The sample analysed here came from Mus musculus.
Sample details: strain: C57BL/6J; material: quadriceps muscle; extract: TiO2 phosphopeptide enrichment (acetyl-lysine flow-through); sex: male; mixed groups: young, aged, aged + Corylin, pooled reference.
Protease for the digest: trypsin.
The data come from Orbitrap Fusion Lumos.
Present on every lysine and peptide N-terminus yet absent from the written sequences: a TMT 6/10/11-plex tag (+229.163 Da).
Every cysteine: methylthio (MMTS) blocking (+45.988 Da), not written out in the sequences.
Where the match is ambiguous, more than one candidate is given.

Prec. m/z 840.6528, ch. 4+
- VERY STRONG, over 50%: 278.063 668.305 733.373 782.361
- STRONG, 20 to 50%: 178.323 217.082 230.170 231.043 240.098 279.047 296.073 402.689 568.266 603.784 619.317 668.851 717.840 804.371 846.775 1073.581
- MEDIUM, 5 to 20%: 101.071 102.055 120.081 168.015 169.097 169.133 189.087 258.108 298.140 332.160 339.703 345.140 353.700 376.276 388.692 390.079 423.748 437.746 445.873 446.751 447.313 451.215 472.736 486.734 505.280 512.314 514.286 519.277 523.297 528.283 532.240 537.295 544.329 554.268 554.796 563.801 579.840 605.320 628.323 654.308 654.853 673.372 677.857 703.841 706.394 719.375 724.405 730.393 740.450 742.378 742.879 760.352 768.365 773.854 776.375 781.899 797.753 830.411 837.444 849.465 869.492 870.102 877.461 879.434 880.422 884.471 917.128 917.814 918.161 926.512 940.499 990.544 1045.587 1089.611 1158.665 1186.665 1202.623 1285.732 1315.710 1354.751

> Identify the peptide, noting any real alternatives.
1. RGS(ph)GHPAYAEVEPVGEKEGFIVSEQC, near certain, 99%

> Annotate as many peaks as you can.
101.071 -> immonium Q | 102.055 -> immonium E | 120.081 -> immonium F | 168.015 -> y1 | 169.097 -> int(PA) | 189.087 -> int(SE-CO) | 217.082 -> int(SE) | 230.170 -> tag ion | 240.098 -> int(EQ-H2O) | 258.108 -> int(EQ) | 278.063 -> y2-H2O | 279.047 -> y2-NH3 | 296.073 -> y2 | 332.160 -> int(PAY) | 345.140 -> int(SEQ) | 353.700 -> b5-H3PO4++ | 402.689 -> b5++ | 437.746 -> b7-H3PO4++ | 445.873 -> b10+++ | 451.215 -> b6++ | 486.734 -> b7++ | 512.314 -> b3-H3PO4 | 519.277 -> b8-H3PO4++ | 532.240 -> int(PAYAE) | 544.329 -> int(GEK) | 554.796 -> b9-H3PO4++ | 568.266 -> b8++ | 603.784 -> b9++ | 619.317 -> b10-H3PO4++ | 668.305 -> b10++ | 668.851 -> b11-H3PO4++ | 673.372 -> int(GEKE) | 706.394 -> b5-H3PO4 | 717.840 -> b11++ | 733.373 -> b12-H3PO4++ | 740.450 -> int(PVGEK) | 773.854 -> b12-NH3++ | 776.375 -> a5 | 781.899 -> b13-H3PO4++ | 782.361 -> b12++ | 804.371 -> b5 | 830.411 -> b19+++ | 869.492 -> int(PVGEKE) | 879.434 -> b20+++ | 880.422 -> b14++ | 917.128 -> b21+++

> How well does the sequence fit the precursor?
The expected m/z is 840.6515, making the error +1.5 ppm.

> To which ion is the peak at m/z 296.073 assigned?
The peak at m/z 296.073 comes from y2, that is, the last 2 residues (QC), charge 1+.

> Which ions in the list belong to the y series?
y1 and y2.

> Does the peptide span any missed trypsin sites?
2; cleavage was missed after R1 and K17.